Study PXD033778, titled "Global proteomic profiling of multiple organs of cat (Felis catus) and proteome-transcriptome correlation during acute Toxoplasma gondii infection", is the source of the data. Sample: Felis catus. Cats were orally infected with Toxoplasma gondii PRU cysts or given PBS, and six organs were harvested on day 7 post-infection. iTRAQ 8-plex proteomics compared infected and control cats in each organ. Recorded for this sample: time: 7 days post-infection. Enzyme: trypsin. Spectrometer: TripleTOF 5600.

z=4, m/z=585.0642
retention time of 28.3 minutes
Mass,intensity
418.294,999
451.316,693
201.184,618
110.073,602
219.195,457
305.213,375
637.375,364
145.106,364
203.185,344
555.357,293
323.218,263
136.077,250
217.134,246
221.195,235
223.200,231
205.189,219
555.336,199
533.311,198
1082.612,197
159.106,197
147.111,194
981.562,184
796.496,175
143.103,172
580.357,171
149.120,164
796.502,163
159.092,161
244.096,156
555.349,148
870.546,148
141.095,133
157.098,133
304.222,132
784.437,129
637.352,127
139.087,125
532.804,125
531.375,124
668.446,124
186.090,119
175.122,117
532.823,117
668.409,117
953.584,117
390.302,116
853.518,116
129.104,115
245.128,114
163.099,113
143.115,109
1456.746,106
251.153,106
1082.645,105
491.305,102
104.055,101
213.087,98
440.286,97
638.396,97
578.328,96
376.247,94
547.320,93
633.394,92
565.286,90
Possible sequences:
1. [+304.2054]-LHLQGQTMQDPFGEK[+304.2054]	almost certain, 99%
PTMs: an iTRAQ 8-plex tag on the N-terminus and an iTRAQ 8-plex tag on K15 | Precursor error: -5.6 ppm | Share of listed intensity explained: 40% | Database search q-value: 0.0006 | Residues the ladder does not order: M8-D10
Fragment assignments:
451.316,y1
580.357,y2
637.375,y3
784.437,y4
418.294,b1
555.357,b2
668.446,b3
796.496,b4
853.518,b5
981.562,b6
1082.612,b7
1456.746,b10
532.804,b7-H2O++
533.311,b7-NH3++
390.302,a1
953.584,a6
104.055,M immonium
110.073,H immonium
305.213,whole tag